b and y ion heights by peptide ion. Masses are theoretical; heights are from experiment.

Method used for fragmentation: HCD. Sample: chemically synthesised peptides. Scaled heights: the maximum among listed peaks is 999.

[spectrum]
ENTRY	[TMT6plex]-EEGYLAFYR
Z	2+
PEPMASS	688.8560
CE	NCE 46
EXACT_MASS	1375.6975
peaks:
MZ 175.119 INT 699 "y1"
MZ 338.182 INT 100 "y2"
MZ 359.213 INT 340 "b1"
MZ 485.251 INT 50 "y3"
MZ 488.255 INT 330 "b2"
MZ 545.277 INT 859 "b3"
MZ 556.288 INT 60 "y4"
MZ 669.372 INT 30 "y5"
MZ 708.340 INT 999 "b4"
MZ 821.424 INT 340 "b5"
MZ 832.435 INT 10 "y6"
MZ 889.457 INT 70 "y7"
MZ 892.461 INT 110 "b6"
MZ 1018.499 INT 50 "y8"

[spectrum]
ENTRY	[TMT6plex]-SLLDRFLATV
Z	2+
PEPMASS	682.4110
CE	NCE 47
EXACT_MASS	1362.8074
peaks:
MZ 118.086 INT 93 "y1"
MZ 219.134 INT 279 "y2"
MZ 317.202 INT 662 "b1"
MZ 407.753 INT 569 "b5++"
MZ 430.286 INT 999 "b2"
MZ 481.287 INT 232 "b6++"
MZ 537.829 INT 116 "b7++"
MZ 543.370 INT 813 "b3"
MZ 573.348 INT 58 "b8++"
MZ 658.397 INT 929 "b4"
MZ 706.425 INT 418 "y6"
MZ 821.452 INT 35 "y7"
MZ 934.536 INT 81 "y8"
MZ 1047.620 INT 116 "y9"

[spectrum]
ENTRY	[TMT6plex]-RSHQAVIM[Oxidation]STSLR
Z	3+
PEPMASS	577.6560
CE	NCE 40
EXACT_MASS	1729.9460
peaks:
MZ 175.119 INT 679 "y1"
MZ 193.639 INT 60 "b1++"
MZ 288.203 INT 40 "y2"
MZ 305.685 INT 320 "b3++"
MZ 369.714 INT 719 "b4++"
MZ 375.235 INT 100 "y3"
MZ 405.233 INT 999 "b5++"
MZ 454.767 INT 769 "b6++"
MZ 476.283 INT 140 "y4"
MZ 511.309 INT 350 "b7++"
MZ 563.315 INT 340 "y5"
MZ 584.827 INT 50 "b8++"
MZ 610.362 INT 100 "b3"
MZ 628.343 INT 70 "b9++"
MZ 738.421 INT 60 "b4"
MZ 809.458 INT 80 "b5"
MZ 908.526 INT 60 "b6"

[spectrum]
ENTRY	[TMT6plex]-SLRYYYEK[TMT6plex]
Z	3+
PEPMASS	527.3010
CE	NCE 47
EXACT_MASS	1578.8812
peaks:
MZ 253.163 INT 368 "y2++"
MZ 293.697 INT 526 "b3++"
MZ 317.202 INT 824 "b1"
MZ 375.229 INT 35 "b4++"
MZ 376.276 INT 999 "y1"
MZ 416.226 INT 88 "y4++"
MZ 430.286 INT 666 "b2"
MZ 456.761 INT 88 "b5++"
MZ 505.318 INT 806 "y2"
MZ 538.292 INT 53 "b6++"
MZ 586.387 INT 53 "b3"
MZ 602.814 INT 53 "b7++"
MZ 668.382 INT 543 "y3"
MZ 831.445 INT 175 "y4"
MZ 912.514 INT 35 "b5"
MZ 994.508 INT 88 "y5"
MZ 1204.620 INT 18 "b7"

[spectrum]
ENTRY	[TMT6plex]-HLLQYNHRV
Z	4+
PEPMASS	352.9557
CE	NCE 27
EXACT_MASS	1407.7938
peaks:
MZ 118.086 INT 10 "y1"
MZ 184.118 INT 230 "b1++"
MZ 206.127 INT 140 "y3++"
MZ 240.660 INT 60 "b2++"
MZ 263.148 INT 40 "y4++"
MZ 274.187 INT 230 "y2"
MZ 297.202 INT 70 "b3++"
MZ 344.680 INT 40 "y5++"
MZ 348.198 INT 30 "y8+++"
MZ 361.232 INT 260 "b4++"
MZ 367.229 INT 999 "b1"
MZ 408.709 INT 100 "y6++"
MZ 411.246 INT 300 "y3"
MZ 431.246 INT 50 "b8+++"
MZ 442.763 INT 20 "b5++"
MZ 465.251 INT 220 "y7++"
MZ 480.313 INT 410 "b2"
MZ 521.793 INT 50 "y8++"
MZ 525.289 INT 190 "y4"
MZ 593.397 INT 230 "b3"
MZ 688.353 INT 240 "y5"
MZ 721.456 INT 90 "b4"
MZ 816.411 INT 60 "y6"

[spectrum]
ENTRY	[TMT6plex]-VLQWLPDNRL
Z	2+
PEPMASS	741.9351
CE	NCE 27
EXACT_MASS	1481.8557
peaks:
MZ 329.239 INT 285 "b1"
MZ 402.246 INT 999 "y3"
MZ 614.326 INT 143 "y5"
MZ 869.545 INT 285 "b5"
MZ 1081.624 INT 428 "b7"

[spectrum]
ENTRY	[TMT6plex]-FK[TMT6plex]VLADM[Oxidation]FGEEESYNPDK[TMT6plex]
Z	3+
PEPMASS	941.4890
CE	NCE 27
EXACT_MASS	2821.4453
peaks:
MZ 294.681 INT 30 "y3++"
MZ 351.703 INT 60 "y4++"
MZ 367.752 INT 20 "b2++"
MZ 376.276 INT 460 "y1"
MZ 377.239 INT 30 "b1"
MZ 417.286 INT 40 "b3++"
MZ 473.828 INT 90 "b4++"
MZ 491.303 INT 70 "y2"
MZ 509.347 INT 90 "b5++"
MZ 566.860 INT 549 "b6++"
MZ 588.355 INT 999 "y3"
MZ 640.378 INT 90 "b7++"
MZ 702.398 INT 420 "y4"
MZ 713.912 INT 130 "b8++"
MZ 742.423 INT 80 "b9++"
MZ 772.359 INT 40 "y11++"
MZ 806.944 INT 210 "b10++"
MZ 833.565 INT 30 "b3"
MZ 865.462 INT 190 "y5"
MZ 871.465 INT 250 "b11++"
MZ 935.987 INT 190 "b12++"
MZ 946.649 INT 40 "b4"
MZ 952.494 INT 230 "y6"
MZ 979.503 INT 220 "b13++"
MZ 1061.034 INT 110 "b14++"
MZ 1081.536 INT 90 "y7"
MZ 1118.056 INT 200 "b15++"
MZ 1132.713 INT 40 "b6"
MZ 1210.579 INT 60 "y8"
MZ 1224.096 INT 50 "b17++"
MZ 1396.643 INT 30 "y10"

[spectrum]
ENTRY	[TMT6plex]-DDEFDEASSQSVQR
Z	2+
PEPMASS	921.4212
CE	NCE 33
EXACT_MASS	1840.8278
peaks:
MZ 175.119 INT 519 "y1"
MZ 303.178 INT 100 "y2"
MZ 345.197 INT 509 "b1"
MZ 402.246 INT 80 "y3"
MZ 460.224 INT 999 "b2"
MZ 489.278 INT 110 "y4"
MZ 589.267 INT 440 "b3"
MZ 617.337 INT 60 "y5"
MZ 704.369 INT 100 "y6"
MZ 736.335 INT 170 "b4"
MZ 791.401 INT 160 "y7"
MZ 851.362 INT 949 "b5"
MZ 862.438 INT 340 "y8"
MZ 980.405 INT 330 "b6"
MZ 991.480 INT 749 "y9"
MZ 1051.442 INT 220 "b7"
MZ 1106.507 INT 150 "y10"
MZ 1138.474 INT 110 "b8"
MZ 1225.506 INT 60 "b9"
MZ 1253.576 INT 160 "y11"
MZ 1353.564 INT 60 "b10"
MZ 1382.618 INT 210 "y12"
MZ 1440.596 INT 50 "b11"
MZ 1497.645 INT 100 "y13"
MZ 1539.665 INT 20 "b12"
MZ 1667.723 INT 40 "b13"

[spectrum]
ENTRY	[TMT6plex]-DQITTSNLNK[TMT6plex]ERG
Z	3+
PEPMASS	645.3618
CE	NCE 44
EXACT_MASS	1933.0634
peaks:
MZ 232.140 INT 260 "y2"
MZ 345.197 INT 719 "b1"
MZ 361.183 INT 80 "y3"
MZ 416.746 INT 20 "y5++"
MZ 473.256 INT 999 "b2"
MZ 573.825 INT 30 "y8++"
MZ 586.340 INT 440 "b3"
MZ 624.349 INT 30 "y9++"
MZ 674.873 INT 50 "y10++"
MZ 687.387 INT 210 "b4"
MZ 718.441 INT 30 "y4"
MZ 731.415 INT 30 "y11++"
MZ 788.435 INT 120 "b5"
MZ 795.444 INT 40 "y12++"
MZ 832.484 INT 80 "y5"
MZ 875.467 INT 50 "b6"
MZ 945.568 INT 40 "y6"
MZ 989.510 INT 140 "b7"
MZ 1059.611 INT 50 "y7"
MZ 1102.594 INT 30 "b8"
MZ 1146.643 INT 60 "y8"
MZ 1247.691 INT 80 "y9"
MZ 1348.738 INT 110 "y10"
MZ 1461.822 INT 30 "y11"

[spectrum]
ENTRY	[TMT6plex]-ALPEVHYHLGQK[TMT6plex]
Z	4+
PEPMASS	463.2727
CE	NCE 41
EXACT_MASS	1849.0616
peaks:
MZ 301.207 INT 609 "b1"
MZ 376.276 INT 480 "y1"
MZ 404.235 INT 10 "y8+++"
MZ 406.253 INT 60 "y5++"
MZ 414.291 INT 999 "b2"
MZ 438.761 INT 230 "b6++"
MZ 487.785 INT 20 "y6++"
MZ 504.334 INT 150 "y2"
MZ 511.344 INT 30 "b3"
MZ 520.292 INT 40 "b7++"
MZ 556.314 INT 10 "y7++"
MZ 561.356 INT 579 "y3"
MZ 588.822 INT 20 "b8++"
MZ 640.387 INT 490 "b4"
MZ 674.440 INT 240 "y4"
MZ 739.455 INT 420 "b5"
MZ 811.499 INT 110 "y5"
MZ 876.514 INT 100 "b6"
MZ 974.562 INT 40 "y6"
MZ 1039.577 INT 30 "b7"